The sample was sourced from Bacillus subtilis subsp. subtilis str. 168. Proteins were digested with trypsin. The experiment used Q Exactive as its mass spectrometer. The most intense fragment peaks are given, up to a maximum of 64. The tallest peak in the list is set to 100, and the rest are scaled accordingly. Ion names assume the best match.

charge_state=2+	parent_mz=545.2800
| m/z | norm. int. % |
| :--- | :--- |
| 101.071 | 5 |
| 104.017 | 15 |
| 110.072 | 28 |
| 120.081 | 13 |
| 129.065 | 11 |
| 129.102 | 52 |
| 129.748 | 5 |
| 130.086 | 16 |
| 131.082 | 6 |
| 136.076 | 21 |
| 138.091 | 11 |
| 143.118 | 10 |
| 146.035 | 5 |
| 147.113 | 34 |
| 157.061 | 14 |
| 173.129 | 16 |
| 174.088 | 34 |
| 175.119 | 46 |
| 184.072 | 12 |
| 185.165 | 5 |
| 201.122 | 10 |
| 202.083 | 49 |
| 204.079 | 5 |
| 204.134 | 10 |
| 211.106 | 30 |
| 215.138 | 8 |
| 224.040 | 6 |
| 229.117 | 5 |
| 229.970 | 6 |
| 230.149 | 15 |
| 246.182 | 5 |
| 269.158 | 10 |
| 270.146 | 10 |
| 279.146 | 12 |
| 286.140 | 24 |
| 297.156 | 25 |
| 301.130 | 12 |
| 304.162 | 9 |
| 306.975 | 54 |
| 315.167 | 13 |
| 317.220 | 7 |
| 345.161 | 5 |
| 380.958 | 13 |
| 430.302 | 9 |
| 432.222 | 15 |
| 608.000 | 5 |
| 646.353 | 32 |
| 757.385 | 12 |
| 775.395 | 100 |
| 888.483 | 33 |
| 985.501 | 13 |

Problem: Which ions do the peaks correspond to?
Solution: immonium Q at 101.071, internal-SI-CO at 173.129, a2 at 174.088, y1 at 175.119, b2-H2O at 184.072, internal-SI at 201.122, b2 at 202.083, internal-TL at 215.138, b3-H2O at 297.156, y2 at 304.162, b3 at 315.167, y3 at 432.222, y5 at 646.353, y6-H2O at 757.385, y6 at 775.395, y7 at 888.483

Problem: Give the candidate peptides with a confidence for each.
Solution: NSIETLQER
ID confidence: high

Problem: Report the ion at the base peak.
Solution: Peak at m/z 775.395, assigned y6: the last 6 residues (ETLQER), charge 1+.

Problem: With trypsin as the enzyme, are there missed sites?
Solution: No missed sites.

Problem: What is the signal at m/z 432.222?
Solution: m/z 432.222 is assigned as y3, that is, the last 3 residues (QER), charge 1+.

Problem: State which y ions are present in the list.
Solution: y1, y2, y3, y5, y6 and y7.